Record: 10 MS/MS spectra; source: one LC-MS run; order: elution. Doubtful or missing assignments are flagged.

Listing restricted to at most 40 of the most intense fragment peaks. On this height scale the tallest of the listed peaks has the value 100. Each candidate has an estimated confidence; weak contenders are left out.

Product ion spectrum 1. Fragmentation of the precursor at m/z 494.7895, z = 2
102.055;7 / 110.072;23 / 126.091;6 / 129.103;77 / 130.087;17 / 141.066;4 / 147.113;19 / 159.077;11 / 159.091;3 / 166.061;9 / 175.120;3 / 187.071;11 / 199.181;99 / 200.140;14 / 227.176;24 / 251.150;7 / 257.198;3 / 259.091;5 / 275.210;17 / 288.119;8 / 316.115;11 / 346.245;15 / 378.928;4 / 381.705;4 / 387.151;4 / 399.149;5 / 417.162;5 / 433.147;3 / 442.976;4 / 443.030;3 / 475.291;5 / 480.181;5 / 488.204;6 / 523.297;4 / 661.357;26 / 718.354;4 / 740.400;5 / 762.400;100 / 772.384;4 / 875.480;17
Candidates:
1) LLTGEEAKK	very strong, 99%
Intensity explained: 84%; Bonds covered: 7 of 8; Source protein: Malonyl CoA-acyl carrier protein transacylase (HMPREF9195_00452, A0AA87NUH3)
Assignments:
102.055: Imm-E
129.103: y1-H2O
130.087: y1-NH3
141.066: int. TG-H2O
147.113: y1
159.077: int. TG
187.071: int. GE
199.181: a2
200.140: int. AK
227.176: b2
257.198: y2-H2O
259.091: int. EE
275.210: y2
288.119: int. TGE
316.115: int. GEE
346.245: y3
381.705: y7^2+
387.151: int. GEEA
417.162: int. TGEE
475.291: y4
661.357: y6
762.400: y7
875.480: y8

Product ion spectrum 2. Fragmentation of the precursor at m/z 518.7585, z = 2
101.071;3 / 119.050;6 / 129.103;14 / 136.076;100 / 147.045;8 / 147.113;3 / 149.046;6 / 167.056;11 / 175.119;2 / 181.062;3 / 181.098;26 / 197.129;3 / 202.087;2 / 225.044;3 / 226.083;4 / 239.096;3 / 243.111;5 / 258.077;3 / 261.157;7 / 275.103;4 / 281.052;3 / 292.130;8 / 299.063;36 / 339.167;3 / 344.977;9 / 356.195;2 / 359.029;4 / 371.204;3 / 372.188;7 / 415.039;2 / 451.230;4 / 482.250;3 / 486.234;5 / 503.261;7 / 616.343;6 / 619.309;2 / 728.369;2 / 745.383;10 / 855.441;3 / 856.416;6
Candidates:
1) YQELNQNK	very strong, 99%
Intensity explained: 57%; Bonds covered: 5 of 7
Assignments:
101.071: Imm-Q
129.103: y1-H2O
136.076: Imm-Y
147.113: y1
243.111: int. NQ
261.157: y2
275.103: b2-NH3
292.130: b2
356.195: int. LNQ
371.204: y3-H2O
372.188: y3-NH3
486.234: y4-NH3
503.261: y4
616.343: y5
745.383: y6
855.441: y7-H2O
856.416: y7-NH3

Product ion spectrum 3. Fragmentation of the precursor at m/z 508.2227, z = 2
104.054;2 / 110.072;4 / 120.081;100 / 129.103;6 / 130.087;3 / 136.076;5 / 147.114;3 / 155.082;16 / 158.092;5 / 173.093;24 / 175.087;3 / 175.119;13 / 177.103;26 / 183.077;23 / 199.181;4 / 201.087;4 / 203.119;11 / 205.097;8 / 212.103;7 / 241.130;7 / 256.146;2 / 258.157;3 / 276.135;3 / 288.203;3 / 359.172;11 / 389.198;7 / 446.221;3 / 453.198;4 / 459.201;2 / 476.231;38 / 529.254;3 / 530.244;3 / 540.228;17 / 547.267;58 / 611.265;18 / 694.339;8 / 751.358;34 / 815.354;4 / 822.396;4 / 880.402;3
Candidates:
1) EAGFASM[+15.9949]MR	weak, 50%
2) EAGFASMM[+15.9949]R	weak, 50%
Localization is not certain.
Source protein: Treponemal membrane protein A (HMPREF9195_01440, A0AA87NPU8)
Assignments, assuming the first:
104.054: Imm-M
120.081: Imm-F
158.092: y1-NH3
173.093: a2
175.119: y1
177.103: int. GF-CO
183.077: b2-H2O
201.087: b2
205.097: int. GF
276.135: int. AGF
389.198: y3-CH4SO
453.198: y3
476.231: y4-CH4SO
540.228: y4
547.267: y5-CH4SO
611.265: y5
694.339: y6-CH4SO
751.358: y7-CH4SO
815.354: y7
822.396: y8-CH4SO

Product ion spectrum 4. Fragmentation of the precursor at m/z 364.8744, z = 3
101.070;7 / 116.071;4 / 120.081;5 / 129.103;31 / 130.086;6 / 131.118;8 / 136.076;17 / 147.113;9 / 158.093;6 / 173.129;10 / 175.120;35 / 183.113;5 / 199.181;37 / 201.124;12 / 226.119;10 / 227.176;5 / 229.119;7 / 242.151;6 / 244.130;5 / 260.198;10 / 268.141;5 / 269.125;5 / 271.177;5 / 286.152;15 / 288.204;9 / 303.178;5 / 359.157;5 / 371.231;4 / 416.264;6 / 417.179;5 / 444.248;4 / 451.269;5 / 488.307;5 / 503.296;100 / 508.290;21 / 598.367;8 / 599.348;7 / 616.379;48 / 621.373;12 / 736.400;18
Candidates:
1) LDKDIGYIR	very strong, 99%
Intensity explained: 29%; Bonds covered: 7 of 8; Source protein: C-terminal processing peptidase (HMPREF9195_00595, A0AA87NSE1)
Assignments:
136.076: Imm-Y
158.093: y1-NH3
175.120: y1
201.124: a2
229.119: b2
271.177: y2-NH3
288.204: y2
359.157: int. DKD
451.269: y3
508.290: y4
621.373: y5
736.400: y6

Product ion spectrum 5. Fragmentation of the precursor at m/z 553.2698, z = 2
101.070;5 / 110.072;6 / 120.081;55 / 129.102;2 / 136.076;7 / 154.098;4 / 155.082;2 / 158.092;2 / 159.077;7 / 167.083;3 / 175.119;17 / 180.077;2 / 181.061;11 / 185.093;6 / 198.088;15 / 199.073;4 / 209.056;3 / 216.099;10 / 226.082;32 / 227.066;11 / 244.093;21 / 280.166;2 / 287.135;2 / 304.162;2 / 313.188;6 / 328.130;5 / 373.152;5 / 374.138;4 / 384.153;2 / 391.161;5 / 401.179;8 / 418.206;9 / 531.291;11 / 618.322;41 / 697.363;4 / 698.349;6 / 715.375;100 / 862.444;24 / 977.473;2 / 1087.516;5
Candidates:
1) QDFPSINER	very strong, 99%
Intensity explained: 82%; Bonds covered: 8 of 8
Assignments:
101.070: a1
120.081: Imm-F
158.092: y1-NH3
167.083: int. PS-H2O
175.119: y1
185.093: int. PS
216.099: a2
226.082: b2-H2O
227.066: b2-NH3
244.093: b2
287.135: y2-NH3
304.162: y2
373.152: b3-H2O
374.138: b3-NH3
391.161: b3
401.179: y3-NH3
418.206: y3
531.291: y4
618.322: y5
697.363: y6-H2O
698.349: y6-NH3
715.375: y6
862.444: y7
977.473: y8

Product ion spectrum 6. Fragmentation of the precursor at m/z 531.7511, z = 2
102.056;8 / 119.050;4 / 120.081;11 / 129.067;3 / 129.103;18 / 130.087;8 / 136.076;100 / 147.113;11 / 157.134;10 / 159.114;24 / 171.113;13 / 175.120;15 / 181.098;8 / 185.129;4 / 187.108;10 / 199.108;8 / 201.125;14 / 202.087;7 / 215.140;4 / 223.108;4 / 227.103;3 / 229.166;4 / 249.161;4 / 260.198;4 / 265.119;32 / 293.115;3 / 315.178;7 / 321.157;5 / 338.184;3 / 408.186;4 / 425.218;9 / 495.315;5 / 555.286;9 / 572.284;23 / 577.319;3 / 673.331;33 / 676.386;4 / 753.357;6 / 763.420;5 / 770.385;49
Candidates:
1) YEPTFSYR	very strong, 99%
Intensity explained: 67%; Bonds covered: 6 of 7; Source protein: Acetyltransferase (GNAT) domain protein (TPHV1_420005, A0A0B7GVK6)
Assignments:
102.056: Imm-E
120.081: Imm-F
136.076: Imm-Y
171.113: int. PT-CO
175.120: y1
181.098: int. PT-H2O
199.108: int. PT
227.103: int. EP
265.119: a2
293.115: b2
321.157: y2-NH3
338.184: y2
408.186: y3-NH3
425.218: y3
572.284: y4
673.331: y5
753.357: y6-NH3
770.385: y6

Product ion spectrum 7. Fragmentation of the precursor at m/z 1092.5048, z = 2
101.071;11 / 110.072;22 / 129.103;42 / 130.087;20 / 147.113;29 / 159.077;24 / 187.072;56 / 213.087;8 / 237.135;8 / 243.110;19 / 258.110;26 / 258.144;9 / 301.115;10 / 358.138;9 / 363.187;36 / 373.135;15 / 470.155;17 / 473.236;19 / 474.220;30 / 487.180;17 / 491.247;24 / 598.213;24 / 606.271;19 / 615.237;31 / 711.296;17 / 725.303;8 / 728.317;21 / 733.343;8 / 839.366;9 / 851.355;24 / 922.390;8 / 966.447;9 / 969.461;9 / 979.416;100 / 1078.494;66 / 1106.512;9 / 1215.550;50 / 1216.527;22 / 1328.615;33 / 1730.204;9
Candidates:
1) DAADNQLQLHVGANMDQSEK	very strong, 99%
Intensity explained: 93%; Bonds covered: 16 of 19; Source protein: Flagellin (HMPREF9195_00385, A0AA87NND2)
Assignments:
101.071: Imm-Q
110.072: Imm-H
129.103: y1-H2O
130.087: y1-NH3
147.113: y1
159.077: a2
187.072: b2
237.135: int. HV
243.110: int. NQ
258.110: b3
258.144: y2-H2O
301.115: int. ADN
358.138: int. DNQ
363.187: y3
373.135: b4
470.155: b5-NH3
473.236: y4-H2O
474.220: y4-NH3
487.180: b5
491.247: y4
598.213: b6-NH3
606.271: y5
615.237: b6
711.296: b7-NH3
728.317: b7
839.366: b8-NH3
851.355: y7
922.390: y8
969.461: b9
979.416: y9
1078.494: y10
1106.512: b10
1215.550: y11
1328.615: y12

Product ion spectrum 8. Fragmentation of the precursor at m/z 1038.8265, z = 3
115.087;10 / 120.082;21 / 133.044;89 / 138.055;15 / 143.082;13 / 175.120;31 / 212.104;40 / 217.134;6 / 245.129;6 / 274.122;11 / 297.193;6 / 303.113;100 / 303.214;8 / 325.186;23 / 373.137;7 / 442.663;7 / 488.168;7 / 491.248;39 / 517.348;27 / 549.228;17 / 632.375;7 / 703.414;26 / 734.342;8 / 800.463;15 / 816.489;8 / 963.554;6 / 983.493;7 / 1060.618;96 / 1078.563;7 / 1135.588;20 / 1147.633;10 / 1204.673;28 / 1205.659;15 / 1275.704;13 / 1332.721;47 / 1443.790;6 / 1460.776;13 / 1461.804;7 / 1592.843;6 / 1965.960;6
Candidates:
1) AAC[+57.0215]IFDNEEVGSETMQGAGSPFLADTLKR	very strong, 99%
Intensity explained: 71%; Bonds covered: 16 of 28; Source protein: M18 family aminopeptidase (HMPREF9195_01583, A0AA87NQY1)
Assignments:
115.087: a2
120.082: Imm-F
133.044: Imm-C(cam)
143.082: b2
175.120: y1
217.134: int. PF-CO
245.129: int. PF
274.122: int. C[+57.0215]I
303.113: b3
303.214: y2
373.137: int. NEE
517.348: y4
632.375: y5
703.414: y6
816.489: y7
963.554: y8
983.493: y19^2+
1060.618: y9
1147.633: y10
1204.673: y11
1275.704: y12
1332.721: y13
1460.776: y14
1965.960: y19

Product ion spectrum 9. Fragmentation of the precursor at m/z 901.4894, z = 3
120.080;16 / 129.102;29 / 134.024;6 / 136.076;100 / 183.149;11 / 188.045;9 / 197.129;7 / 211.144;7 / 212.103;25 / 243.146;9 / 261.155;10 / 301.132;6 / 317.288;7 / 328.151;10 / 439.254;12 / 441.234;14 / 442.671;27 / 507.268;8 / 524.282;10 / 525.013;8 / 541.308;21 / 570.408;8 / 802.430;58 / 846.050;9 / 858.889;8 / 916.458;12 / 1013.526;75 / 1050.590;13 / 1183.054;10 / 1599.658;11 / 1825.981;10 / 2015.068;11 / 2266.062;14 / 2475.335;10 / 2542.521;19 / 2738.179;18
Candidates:
1) NKGIQPLLDAVTYYLPNPTEITNK	strong, 90%
Intensity explained: 65%; Bonds covered: 6 of 23; Source protein: Elongation factor G (fusA, A0AA87NRK8)
Assignments:
129.102: y1-H2O
136.076: Imm-Y
183.149: int. PL-CO
211.144: int. PL
212.103: int. PN
243.146: b2
261.155: y2
328.151: int. PTE
439.254: int. PLLD
441.234: int. PTEI
507.268: y9^2+
524.282: b5-NH3
541.308: b5
802.430: y7
1013.526: y9
1050.590: b10

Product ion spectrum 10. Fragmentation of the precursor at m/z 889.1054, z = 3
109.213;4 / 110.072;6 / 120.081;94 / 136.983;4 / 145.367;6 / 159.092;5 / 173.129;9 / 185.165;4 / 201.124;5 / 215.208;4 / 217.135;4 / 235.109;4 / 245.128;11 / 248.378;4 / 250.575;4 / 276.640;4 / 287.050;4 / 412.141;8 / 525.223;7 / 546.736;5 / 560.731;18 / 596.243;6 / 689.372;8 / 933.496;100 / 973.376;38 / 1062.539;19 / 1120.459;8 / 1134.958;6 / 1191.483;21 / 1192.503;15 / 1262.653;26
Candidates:
1) C[+57.0215]NHIDFGEFALVSLEPFWLTNR	strong, 90%
Intensity explained: 85%; Bonds covered: 9 of 21; Source protein: Large ribosomal subunit protein uL16 (rplP, A0AA87NTZ9)
Assignments:
110.072: Imm-H
120.081: Imm-F
159.092: Imm-W
173.129: int. SL-CO
201.124: int. SL
217.135: int. PF-CO
245.128: int. PF
412.141: b3
525.223: b4
560.731: b9^2+
596.243: b10^2+
689.372: y5
933.496: y7
973.376: b8
1062.539: y8
1120.459: b9
1191.483: b10
1262.653: y10

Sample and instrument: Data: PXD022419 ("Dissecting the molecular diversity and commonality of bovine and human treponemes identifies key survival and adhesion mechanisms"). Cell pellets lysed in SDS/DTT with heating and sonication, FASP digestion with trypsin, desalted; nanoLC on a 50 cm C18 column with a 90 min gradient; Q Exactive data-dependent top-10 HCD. Sample details: organism: Treponema sp. T19; material: cell pellet. Proteins were subjected to digestion with trypsin. What were the spectra measured on? Q Exactive.